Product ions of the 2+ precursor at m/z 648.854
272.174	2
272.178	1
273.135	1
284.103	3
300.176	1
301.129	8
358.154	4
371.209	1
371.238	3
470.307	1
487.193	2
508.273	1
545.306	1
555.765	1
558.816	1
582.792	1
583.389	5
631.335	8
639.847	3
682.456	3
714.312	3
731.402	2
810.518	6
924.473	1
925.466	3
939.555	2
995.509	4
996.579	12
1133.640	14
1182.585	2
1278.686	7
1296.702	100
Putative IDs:
#1 YHGEQVLVVPR, probability 99%
PTMs: none | Molecular formula: C59H93N17O16 | Calculated monoisotopic mass: 1295.6986 Da | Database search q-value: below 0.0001 | Protein match: Phosphoesterase (Amuc_2046, B2UP85) | Organism: Akkermansia muciniphila
Annotated peaks: precursor (1296.702) | y10 (1133.640) | y9 (996.579) | b2 (301.129) | y7 (810.518) | y5 (583.389) | b3 (358.154) | precursor-H2O 2+ (639.847) | b6 (714.312) | y3 (371.238) | y6 (682.456) | b4 (487.193) | y2 (272.174) | y8 (939.555) | y4 (470.307) | y10-NH3 2+ (558.816) | a2 (273.135)

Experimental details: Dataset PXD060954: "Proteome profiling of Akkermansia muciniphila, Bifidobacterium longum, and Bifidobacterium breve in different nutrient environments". Sample: Akkermansia muciniphila ATCC BAA-835. The study asks how glycans shape growth and protein expression of Akkermansia muciniphila, Bifidobacterium breve and Bifidobacterium longum in monoculture and pairwise co-culture. Cultures were grown anaerobically for 24 h in BHI base medium alone or with glucose + N-acetylglucosamine, mucin or arabinoxylan, with three biological replicates each, and analysed by label-free proteomics. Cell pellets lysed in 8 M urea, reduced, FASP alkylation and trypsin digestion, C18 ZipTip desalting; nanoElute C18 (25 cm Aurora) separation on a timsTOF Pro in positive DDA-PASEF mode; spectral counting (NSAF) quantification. Recorded for this sample: strain: ATCC BAA-835; treatment: monoculture; medium: BHI base medium; material: cell pellet; time: 24 h. Enzymatic digestion was performed using trypsin. For these measurements the instrument was timsTOF Pro.